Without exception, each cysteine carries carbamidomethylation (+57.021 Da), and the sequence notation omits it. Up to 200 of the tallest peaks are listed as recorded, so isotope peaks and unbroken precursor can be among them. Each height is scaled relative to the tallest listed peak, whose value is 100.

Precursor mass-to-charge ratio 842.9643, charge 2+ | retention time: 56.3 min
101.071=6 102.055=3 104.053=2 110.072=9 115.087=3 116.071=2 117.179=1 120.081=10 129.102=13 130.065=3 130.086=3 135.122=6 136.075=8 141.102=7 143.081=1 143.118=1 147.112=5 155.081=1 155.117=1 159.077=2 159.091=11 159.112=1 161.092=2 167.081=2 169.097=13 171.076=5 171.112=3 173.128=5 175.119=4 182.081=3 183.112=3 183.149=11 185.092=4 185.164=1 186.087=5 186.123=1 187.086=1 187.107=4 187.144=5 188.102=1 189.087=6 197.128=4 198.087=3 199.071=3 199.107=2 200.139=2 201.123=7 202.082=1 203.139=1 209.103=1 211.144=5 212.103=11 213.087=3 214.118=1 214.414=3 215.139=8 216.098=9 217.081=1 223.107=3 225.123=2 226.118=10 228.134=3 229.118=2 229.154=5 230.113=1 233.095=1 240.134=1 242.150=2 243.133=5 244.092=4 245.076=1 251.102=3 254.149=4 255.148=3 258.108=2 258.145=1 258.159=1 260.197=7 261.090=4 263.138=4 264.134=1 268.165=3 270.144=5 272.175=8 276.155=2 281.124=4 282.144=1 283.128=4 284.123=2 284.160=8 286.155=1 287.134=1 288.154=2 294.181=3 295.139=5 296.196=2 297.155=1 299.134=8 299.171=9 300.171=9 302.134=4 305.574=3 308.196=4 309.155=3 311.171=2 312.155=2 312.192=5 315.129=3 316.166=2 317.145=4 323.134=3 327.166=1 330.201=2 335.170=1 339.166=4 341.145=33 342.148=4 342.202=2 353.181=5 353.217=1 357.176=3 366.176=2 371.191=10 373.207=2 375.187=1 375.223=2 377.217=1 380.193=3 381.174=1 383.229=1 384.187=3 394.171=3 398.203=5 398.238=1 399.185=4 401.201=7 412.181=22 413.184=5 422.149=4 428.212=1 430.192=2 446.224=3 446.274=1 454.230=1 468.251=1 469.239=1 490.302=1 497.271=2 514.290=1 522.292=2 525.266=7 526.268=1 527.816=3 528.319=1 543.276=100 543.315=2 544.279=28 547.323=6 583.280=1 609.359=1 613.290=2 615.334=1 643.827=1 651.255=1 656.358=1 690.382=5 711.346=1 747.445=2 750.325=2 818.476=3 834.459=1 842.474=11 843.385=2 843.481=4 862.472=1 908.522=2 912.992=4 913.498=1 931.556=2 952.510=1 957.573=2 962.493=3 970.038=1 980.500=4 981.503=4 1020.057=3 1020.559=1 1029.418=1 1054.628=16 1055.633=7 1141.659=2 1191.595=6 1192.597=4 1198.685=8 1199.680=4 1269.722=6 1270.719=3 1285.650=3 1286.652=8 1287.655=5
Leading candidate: QSTVAGSPPISITWLK
Estimated probability: 99%
Runners-up: none
PTMs: none | Formula: C77H125N19O23 | Bonds covered: 12 of 15 | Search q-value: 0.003 | Precursor neutral mass: 1683.914 Da | Cleavage: one end was not made by the enzyme | Stretches of unproven order: Q1-S2, P9-I10, S11-I12
Matched peaks: a1 = 101.071, y1-H2O = 129.102, y1-NH3 = 130.086, y1 = 147.112, immonium W = 159.091, a2 = 188.102, b2-H2O = 198.087, b2-NH3 = 199.071, b2 = 216.098, y2 = 260.197, b3-H2O = 299.134, b3 = 317.145, b4-H2O = 398.203, b4-NH3 = 399.185, y3 = 446.274, b5-H2O = 469.239, y9^2 = 527.816, y9^2 iso1 = 528.319, y4 = 547.323, b7-H2O = 613.290, y6 = 747.445, prec-NH3^2 = 834.459, y8 = 957.573, y9 = 1054.628, y9 iso1 = 1055.633, y10 = 1141.659, y11 = 1198.685, y11 iso1 = 1199.680, y12 = 1269.722, y12 iso1 = 1270.719

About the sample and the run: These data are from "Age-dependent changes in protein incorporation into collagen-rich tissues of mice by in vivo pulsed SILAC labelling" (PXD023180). The sample comes from Mus musculus. Sample details: treatment: pulsed SILAC heavy lysine diet. Cleaved with trypsin. The peptide ions were fragmented by HCD.